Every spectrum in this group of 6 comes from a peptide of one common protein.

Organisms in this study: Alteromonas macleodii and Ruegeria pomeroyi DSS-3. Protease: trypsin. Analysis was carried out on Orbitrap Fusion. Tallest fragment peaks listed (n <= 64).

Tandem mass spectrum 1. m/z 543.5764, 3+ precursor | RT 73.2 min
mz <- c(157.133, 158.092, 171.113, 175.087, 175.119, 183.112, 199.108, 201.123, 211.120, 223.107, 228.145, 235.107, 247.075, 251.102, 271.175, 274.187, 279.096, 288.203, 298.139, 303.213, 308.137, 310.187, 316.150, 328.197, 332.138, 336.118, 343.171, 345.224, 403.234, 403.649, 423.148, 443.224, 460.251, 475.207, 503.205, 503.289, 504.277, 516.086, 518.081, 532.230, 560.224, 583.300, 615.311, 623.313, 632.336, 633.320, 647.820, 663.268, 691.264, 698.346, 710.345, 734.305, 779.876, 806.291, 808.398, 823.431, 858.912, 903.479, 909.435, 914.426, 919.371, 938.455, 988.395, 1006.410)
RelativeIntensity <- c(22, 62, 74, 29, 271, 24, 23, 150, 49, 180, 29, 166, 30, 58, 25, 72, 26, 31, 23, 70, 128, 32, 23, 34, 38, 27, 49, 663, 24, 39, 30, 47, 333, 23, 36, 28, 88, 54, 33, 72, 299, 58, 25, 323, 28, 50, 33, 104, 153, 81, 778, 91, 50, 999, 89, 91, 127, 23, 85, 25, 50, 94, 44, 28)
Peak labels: 175.119 = y1 +R, 288.203 = y2 +I, 345.224 = y3 +G, 460.251 = y4 +D, 623.313 = y5 +Y, 710.345 = y6 +S, 823.431 = y7 +I, 938.455 = y8 +D, 228.145 = b2 +AR, 343.171 = b3 +D, 503.205 = b4 +C[+57.0215], 560.224 = b5 +G, 691.264 = b6 +M, 806.291 = b7 +D, 403.649 = b7^2, 919.371 = b8 +I, 1006.410 = b9 +S, 158.092 = y1-NH3, 271.175 = y2-NH3, 328.197 = y3-NH3, 443.224 = y4-NH3, 211.120 = b2-NH3, 988.395 = b9-H2O, 475.207 = a4, 532.230 = a5, 663.268 = a6, 171.113 = GI internal, 183.112 = IS-H2O internal, 201.123 = IS internal, 223.107 = SY-CO internal, 247.075 = MD internal, 251.102 = SY internal, 279.096 = YD internal, 298.139 = DIS-H2O internal, 316.150 = DIS internal, 336.118 = YDG internal, 423.148 = SYDG internal
Match: ARDC[+57.0215]GMDISYDGIR - 99%

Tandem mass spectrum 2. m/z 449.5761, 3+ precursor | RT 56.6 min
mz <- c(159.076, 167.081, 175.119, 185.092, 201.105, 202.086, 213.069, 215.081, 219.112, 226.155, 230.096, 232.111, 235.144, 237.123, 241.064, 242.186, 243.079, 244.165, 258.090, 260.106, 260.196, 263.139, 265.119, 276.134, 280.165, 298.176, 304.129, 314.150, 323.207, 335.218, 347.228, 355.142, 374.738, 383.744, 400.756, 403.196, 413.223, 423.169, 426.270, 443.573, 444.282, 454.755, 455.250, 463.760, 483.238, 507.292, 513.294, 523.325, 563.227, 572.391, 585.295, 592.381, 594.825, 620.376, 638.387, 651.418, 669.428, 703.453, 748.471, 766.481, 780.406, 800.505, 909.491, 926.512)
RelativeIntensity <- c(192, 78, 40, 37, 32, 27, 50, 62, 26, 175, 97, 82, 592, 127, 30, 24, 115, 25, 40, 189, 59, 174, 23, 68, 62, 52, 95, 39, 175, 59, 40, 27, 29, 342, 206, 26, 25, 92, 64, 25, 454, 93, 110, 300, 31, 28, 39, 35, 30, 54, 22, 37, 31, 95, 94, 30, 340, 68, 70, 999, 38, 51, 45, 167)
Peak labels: 260.196 = y2 +LK, 347.228 = y3 +S, 444.282 = y4 +P, 669.428 = y6 +PK, 335.218 = y6^2, 766.481 = y7 +P, 383.744 = y7^2, 926.512 = y8 +C[+57.0215], 463.760 = y8^2, 513.294 = y9^2 +V, 594.825 = y10^2 +Y, 159.076 = b2 +GT, 242.186 = y2-H2O, 426.270 = y4-H2O, 651.418 = y6-H2O, 748.471 = y7-H2O, 374.738 = y7-H2O^2, 909.491 = y8-NH3, 454.755 = y8-H2O^2, 455.250 = y8-NH3^2, 304.129 = b3-H2O, 403.196 = b4-H2O, 563.227 = b5-H2O, 443.573 = precursor-H2O^3, 167.081 = PS-H2O internal, 185.092 = PS internal, 226.155 = PK internal, 230.096 = C[+57.0215]P-CO internal, 232.111 = VC[+57.0215]-CO internal, 235.144 = YV-CO internal, 237.123 = TY-CO internal, 258.090 = C[+57.0215]P internal, 260.106 = VC[+57.0215] internal, 263.139 = YV internal, 265.119 = TY internal, 280.165 = PSL-H2O internal, 298.176 = PSL internal, 323.207 = PPK internal, 355.142 = C[+57.0215]PP internal, 423.169 = YVC[+57.0215] internal, 483.238 = C[+57.0215]PPK internal, 507.292 = PPKPS internal, 523.325 = PKPSL internal, 620.376 = PPKPSL internal
Match: GTYVC[+57.0215]PPKPSLK - 99%

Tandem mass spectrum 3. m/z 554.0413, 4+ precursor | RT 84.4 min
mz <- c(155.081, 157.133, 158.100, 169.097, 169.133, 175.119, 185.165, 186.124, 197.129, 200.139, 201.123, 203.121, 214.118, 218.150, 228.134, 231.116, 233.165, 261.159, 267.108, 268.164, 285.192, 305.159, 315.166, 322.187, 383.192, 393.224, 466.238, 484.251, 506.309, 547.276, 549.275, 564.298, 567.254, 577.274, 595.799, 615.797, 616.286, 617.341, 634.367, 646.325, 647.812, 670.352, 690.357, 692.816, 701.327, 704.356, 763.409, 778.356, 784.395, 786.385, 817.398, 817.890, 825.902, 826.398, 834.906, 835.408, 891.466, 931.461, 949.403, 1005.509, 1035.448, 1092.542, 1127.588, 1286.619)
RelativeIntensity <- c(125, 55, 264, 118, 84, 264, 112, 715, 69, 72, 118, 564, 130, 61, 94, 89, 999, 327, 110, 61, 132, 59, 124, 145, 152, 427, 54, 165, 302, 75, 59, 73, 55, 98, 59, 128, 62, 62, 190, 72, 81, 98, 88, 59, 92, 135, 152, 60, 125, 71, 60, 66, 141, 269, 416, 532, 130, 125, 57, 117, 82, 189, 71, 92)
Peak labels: 175.119 = y1 +R, 322.187 = y2 +F, 393.224 = y3 +A, 506.309 = y4 +I, 634.367 = y5 +Q, 763.409 = y6 +E, 891.466 = y8 +GA, 1005.509 = y9 +N, 1092.542 = y10 +S, 1286.619 = y12 +GH, 701.327 = y13^2 +D, 786.385 = y15^2 +GL, 834.906 = y16^2 +P, 261.159 = b2 +FL, 690.357 = b14^2, 484.251 = b15^3 +A, 305.159 = y2-NH3, 617.341 = y5-NH3, 692.816 = y13-NH3^2, 825.902 = y16-H2O^2, 826.398 = y16-NH3^2, 233.165 = a2, 155.081 = PG internal, 186.124 = GK internal, 268.164 = PGL internal, 285.192 = VGK internal, 383.192 = PGLD internal, 577.274 = PGLDGH internal, 835.408 = y16^2 M+1
Match: FLVGKPGLDGHSNGAEQIAFR - 99%

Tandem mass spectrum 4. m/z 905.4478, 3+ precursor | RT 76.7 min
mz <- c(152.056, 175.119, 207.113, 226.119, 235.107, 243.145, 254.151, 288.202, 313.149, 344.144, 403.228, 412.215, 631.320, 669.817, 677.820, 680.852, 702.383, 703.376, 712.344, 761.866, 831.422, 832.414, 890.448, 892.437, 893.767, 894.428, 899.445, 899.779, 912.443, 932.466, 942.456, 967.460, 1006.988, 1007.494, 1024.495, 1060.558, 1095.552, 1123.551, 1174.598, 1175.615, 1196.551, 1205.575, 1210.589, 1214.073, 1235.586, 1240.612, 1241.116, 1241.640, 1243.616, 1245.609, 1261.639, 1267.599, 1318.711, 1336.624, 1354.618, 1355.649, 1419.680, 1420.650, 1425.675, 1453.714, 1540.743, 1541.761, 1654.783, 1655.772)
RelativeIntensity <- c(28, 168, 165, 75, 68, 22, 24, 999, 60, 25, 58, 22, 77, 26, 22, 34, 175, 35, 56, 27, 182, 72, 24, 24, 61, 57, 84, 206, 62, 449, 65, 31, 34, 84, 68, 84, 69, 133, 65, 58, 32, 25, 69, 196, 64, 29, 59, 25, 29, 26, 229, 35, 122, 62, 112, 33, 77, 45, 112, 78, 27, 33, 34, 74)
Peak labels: 175.119 = y1 +R, 288.202 = y2 +L, 403.228 = y3 +D, 702.383 = y6 +GLE, 831.422 = y7 +E, 932.466 = y8 +T, 1060.558 = y9 +K, 1174.598 = y10 +N, 1261.639 = y11 +S, 631.320 = y11^2, 680.852 = y12^2 +V, 1240.612 = y24^2, 235.107 = b2 +AY, 712.344 = b6, 967.460 = b9 +GPT, 1024.495 = b10 +G, 1123.551 = b11 +V, 1210.589 = b12 +S, 1267.599 = b13 +G, 1354.618 = b14 +S, 677.820 = b14^2, 1453.714 = b15 +V, 1540.743 = b16 +S, 1654.783 = b17 +N, 942.456 = b19^2 +KT, 1006.988 = b20^2 +E, 1214.073 = b24^2, 1243.616 = y11-H2O, 1336.624 = b14-H2O, 761.866 = b16-H2O^2, 1205.575 = b24-NH3^2, 207.113 = a2, 1095.552 = a11, 899.445 = precursor-H2O^3, 899.779 = precursor-NH3^3, 243.145 = NK internal, 313.149 = GPTG internal, 1241.116 = y24^2 M+1
Match: AYGTYRGPTGVSGSVSNKTEGLEDLR - 99%

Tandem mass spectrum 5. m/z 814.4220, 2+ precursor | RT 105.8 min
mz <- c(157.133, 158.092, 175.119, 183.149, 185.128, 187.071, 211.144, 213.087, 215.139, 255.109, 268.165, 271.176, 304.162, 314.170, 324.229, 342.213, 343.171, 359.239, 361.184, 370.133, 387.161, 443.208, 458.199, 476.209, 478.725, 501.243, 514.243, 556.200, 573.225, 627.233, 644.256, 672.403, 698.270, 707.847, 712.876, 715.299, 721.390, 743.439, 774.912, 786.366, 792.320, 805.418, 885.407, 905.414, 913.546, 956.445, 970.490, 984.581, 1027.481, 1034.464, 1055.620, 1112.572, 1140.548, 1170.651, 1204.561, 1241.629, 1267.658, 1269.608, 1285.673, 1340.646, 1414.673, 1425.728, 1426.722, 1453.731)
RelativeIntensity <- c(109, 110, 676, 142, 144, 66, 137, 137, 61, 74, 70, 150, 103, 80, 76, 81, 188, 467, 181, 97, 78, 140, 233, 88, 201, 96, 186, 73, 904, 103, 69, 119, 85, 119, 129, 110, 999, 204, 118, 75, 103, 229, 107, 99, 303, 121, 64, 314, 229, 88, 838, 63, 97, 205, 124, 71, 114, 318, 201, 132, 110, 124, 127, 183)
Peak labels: 175.119 = y1 +R, 359.239 = y3 +AL, 672.403 = y6 +ALE, 743.439 = y7 +A, 913.546 = y9 +VA, 984.581 = y10 +A, 1055.620 = y11 +A, 1170.651 = y12 +D, 1285.673 = y13 +D, 721.390 = y14^2 +R, 187.071 = b2 +AD, 343.171 = b3 +R, 458.199 = b4 +D, 573.225 = b5 +D, 644.256 = b6 +A, 715.299 = b7 +A, 885.407 = b9 +VA, 443.208 = b9^2, 956.445 = b10 +A, 478.725 = b10^2, 1027.481 = b11 +A, 514.243 = b11^2, 1269.608 = b13 +LE, 1340.646 = b14 +A, 1453.731 = b15 +L, 158.092 = y1-NH3, 271.176 = y2-NH3, 342.213 = y3-NH3, 1267.658 = y13-H2O, 712.876 = y14-NH3^2, 556.200 = b5-NH3, 627.233 = b6-NH3, 698.270 = b7-NH3, 1425.728 = a15, 805.418 = precursor-H2O^2, 157.133 = AL-CO internal, 185.128 = AL internal, 314.170 = ALE internal, 387.161 = DRD internal, 1426.722 = a15 M+1
Match: ADRDDAAVAAALEALR - 99%

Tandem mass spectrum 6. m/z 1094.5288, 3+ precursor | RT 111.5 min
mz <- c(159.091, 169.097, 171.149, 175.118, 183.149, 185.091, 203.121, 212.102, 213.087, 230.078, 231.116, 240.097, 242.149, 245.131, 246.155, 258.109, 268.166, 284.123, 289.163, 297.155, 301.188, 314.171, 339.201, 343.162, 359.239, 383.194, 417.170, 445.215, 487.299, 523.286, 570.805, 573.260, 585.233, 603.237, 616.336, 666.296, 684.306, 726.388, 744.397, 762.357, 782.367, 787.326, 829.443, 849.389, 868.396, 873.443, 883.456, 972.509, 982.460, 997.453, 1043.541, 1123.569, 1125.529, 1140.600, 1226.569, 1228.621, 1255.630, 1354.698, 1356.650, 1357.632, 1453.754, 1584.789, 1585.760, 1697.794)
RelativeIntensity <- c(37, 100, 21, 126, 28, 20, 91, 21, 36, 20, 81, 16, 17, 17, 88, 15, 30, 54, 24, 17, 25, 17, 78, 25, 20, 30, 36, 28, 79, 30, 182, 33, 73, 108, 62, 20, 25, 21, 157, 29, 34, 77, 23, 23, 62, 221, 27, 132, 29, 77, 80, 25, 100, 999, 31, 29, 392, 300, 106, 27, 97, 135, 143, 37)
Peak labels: 175.118 = y1 +R, 246.155 = y2 +A, 359.239 = y3 +I, 487.299 = y4 +Q, 616.336 = y5 +E, 744.397 = y6 +Q, 873.443 = y7 +E, 972.509 = y8 +V, 1043.541 = y9 +A, 1140.600 = y10 +P, 570.805 = y10^2, 1255.630 = y11 +D, 1354.698 = y12 +V, 1453.754 = y13 +V, 1584.789 = y14 +M, 417.170 = b3 +WTE, 603.237 = b5 +GE, 787.326 = b7 +PS, 997.453 = b9 +PL, 1125.529 = b10 +Q, 1226.569 = b11 +T, 1697.794 = b16, 726.388 = y6-H2O, 1123.569 = y10-NH3, 585.233 = b5-H2O, 169.097 = PA internal, 185.091 = PS internal, 203.121 = MV-CO internal, 213.087 = DP internal, 230.078 = DGG internal, 231.116 = MV internal, 240.097 = EQ-H2O internal, 242.149 = LQ internal, 245.131 = IM internal, 258.109 = EQ internal, 268.166 = PAV internal, 284.123 = GEP internal, 314.171 = VVD internal, 339.201 = PLQ internal, 343.162 = DGGI internal, 383.194 = VDPA internal, 523.286 = PSPLQ internal, 159.091 = W immonium
Match: WTEGEPSPLQTEDGGIMVVDPAVEQEQIAR - 99%

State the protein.
Methylmalonyl-CoA mutase (SPO0368, Q5LXF8, Ruegeria pomeroyi).

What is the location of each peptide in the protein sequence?
GTYVCPPKPSLK (145-156), WTEGEPSPLQTEDGGIMVVDPAVEQEQIAR (411-440), ADRDDAAVAAALEALR (446-461), AYGTYRGPTGVSGSVSNKTEGLEDLR (494-519), FLVGKPGLDGHSNGAEQIAFR (535-555), ARDCGMDISYDGIR (556-569).

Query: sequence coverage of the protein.
119/666 residues (18%).